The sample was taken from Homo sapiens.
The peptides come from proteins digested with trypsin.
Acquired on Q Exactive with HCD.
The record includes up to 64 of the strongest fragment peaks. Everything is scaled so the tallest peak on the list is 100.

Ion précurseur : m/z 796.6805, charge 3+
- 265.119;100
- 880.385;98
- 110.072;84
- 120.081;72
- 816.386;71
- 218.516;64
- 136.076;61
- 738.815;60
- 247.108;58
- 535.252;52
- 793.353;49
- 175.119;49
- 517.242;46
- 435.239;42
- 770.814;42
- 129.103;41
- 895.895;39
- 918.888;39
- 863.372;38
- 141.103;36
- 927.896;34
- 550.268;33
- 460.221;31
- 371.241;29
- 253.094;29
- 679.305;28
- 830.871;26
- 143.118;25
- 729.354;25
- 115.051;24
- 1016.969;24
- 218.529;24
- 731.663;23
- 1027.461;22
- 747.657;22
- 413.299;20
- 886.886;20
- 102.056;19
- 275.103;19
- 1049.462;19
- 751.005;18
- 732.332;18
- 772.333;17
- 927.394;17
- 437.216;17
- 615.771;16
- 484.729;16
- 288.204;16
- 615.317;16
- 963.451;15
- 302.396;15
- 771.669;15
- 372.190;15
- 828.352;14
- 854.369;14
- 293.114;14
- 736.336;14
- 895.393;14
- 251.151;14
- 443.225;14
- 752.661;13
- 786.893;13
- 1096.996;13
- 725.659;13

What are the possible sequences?
1) EYK[GG]EAIHDM[Oxidation]NFSNEDM[Oxidation]IR (confidence 99%)

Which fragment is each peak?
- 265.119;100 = a(2)
- 880.385;98 = y(7)
- 110.072;84 = imm H
- 120.081;72 = imm F
- 816.386;71 = y(7)-CH4SO
- 218.516;64 = n/a
- 136.076;61 = imm Y
- 738.815;60 = y(12)-CH4SO^2+
- 247.108;58 = n/a
- 535.252;52 = b(3)
- 793.353;49 = y(6)
- 175.119;49 = y(1)
- 517.242;46 = b(3)-H2O
- 435.239;42 = y(3)
- 770.814;42 = y(12)^2+
- 129.103;41 = n/a
- 895.895;39 = n/a
- 918.888;39 = y(15)-NH3^2+
- 863.372;38 = n/a
- 141.103;36 = n/a
- 927.896;34 = y(15)^2+ isotope
- 550.268;33 = y(4)
- 460.221;31 = n/a
- 371.241;29 = y(3)-CH4SO
- 253.094;29 = internal HD
- 679.305;28 = y(5)
- 830.871;26 = n/a
- 143.118;25 = n/a
- 729.354;25 = y(6)-CH4SO
- 115.051;24 = n/a
- 1016.969;24 = n/a
- 218.529;24 = n/a
- 731.663;23 = n/a
- 1027.461;22 = y(8)
- 747.657;22 = n/a
- 413.299;20 = n/a
- 886.886;20 = n/a
- 102.056;19 = a(1)
- 275.103;19 = b(2)-H2O
- 1049.462;19 = n/a
- 751.005;18 = n/a
- 732.332;18 = n/a
- 772.333;17 = n/a
- 927.394;17 = y(15)^2+
- 437.216;17 = internal AIHD
- 615.771;16 = n/a
- 484.729;16 = b(7)-NH3^2+
- 288.204;16 = y(2)
- 615.317;16 = n/a
- 963.451;15 = y(8)-CH4SO
- 302.396;15 = n/a
- 771.669;15 = n/a
- 372.190;15 = internal K[GG]E
- 828.352;14 = n/a
- 854.369;14 = n/a
- 293.114;14 = b(2)
- 736.336;14 = n/a
- 895.393;14 = y(15)-CH4SO^2+
- 251.151;14 = internal IH
- 443.225;14 = internal K[GG]EA
- 752.661;13 = n/a
- 786.893;13 = n/a
- 1096.996;13 = n/a
- 725.659;13 = n/a

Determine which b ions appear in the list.
b2 and b3.

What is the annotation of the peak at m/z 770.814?
Identity of m/z 770.814: y(12)^2+ - the last 12 residues (HDMNFSNEDMIR), charge 2+.

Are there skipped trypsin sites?
Count: 0.